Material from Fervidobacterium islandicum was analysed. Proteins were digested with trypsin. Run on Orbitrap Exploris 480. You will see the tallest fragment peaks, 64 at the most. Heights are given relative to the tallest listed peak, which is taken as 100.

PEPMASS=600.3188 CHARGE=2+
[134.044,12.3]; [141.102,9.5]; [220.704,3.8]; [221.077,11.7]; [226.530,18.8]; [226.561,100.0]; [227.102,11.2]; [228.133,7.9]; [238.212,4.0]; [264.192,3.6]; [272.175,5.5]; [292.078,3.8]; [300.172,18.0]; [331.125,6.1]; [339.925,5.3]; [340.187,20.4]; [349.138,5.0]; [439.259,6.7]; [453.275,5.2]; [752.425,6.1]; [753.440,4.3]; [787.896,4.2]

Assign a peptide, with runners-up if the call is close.
LWLPEIVQSD
Estimated confidence: 0.99

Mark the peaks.
mz,ion
134.044,y_1
221.077,y_2
349.138,y_3
300.172,b_2
752.425,b_6
331.125,y_3-H2O
272.175,a_2
340.187,internal LPE

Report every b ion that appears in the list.
b2 and b6.

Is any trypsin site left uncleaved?
None present.

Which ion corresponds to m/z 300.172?
For m/z 300.172, the assignment is b_2: the first 2 residues (LW), charge 1+.